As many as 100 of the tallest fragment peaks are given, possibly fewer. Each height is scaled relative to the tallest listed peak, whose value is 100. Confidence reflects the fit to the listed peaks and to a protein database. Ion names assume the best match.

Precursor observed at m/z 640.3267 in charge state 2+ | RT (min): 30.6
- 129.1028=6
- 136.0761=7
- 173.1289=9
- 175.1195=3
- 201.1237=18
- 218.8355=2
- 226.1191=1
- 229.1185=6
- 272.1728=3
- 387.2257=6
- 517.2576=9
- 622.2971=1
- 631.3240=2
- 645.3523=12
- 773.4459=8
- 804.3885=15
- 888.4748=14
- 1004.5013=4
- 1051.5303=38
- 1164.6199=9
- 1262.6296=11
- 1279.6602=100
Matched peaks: [(175.1195, "y1"), (272.1728, "y2"), (517.2576, "y4"), (645.3523, "y5"), (773.4459, "y6"), (387.2257, "y6++"), (888.4748, "y7"), (1051.5303, "y8"), (1164.6199, "y9"), (229.1185, "b2"), (201.1237, "a2"), (631.3240, "prec-H2O++"), (136.0761, "imm Y")]
Possible peptides:
1) DIYDKKNMPR (high)
Matched intensity: 48% | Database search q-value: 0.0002 | Source protein: Ras GTPase-activating-like protein IQGAP3 (IQGAP3, Q86VI3) | Protein's organism: Homo sapiens | Precursor neutral mass: 1278.639 Da | Order taken from the database: N7-M8

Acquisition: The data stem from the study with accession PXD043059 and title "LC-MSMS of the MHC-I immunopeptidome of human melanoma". Sample organism: Homo sapiens. Recorded for this sample: extract: MHC class I immunoprecipitated peptides. The peptides under study were measured in the absence of a protease digestion step. Spectra from orbitrap.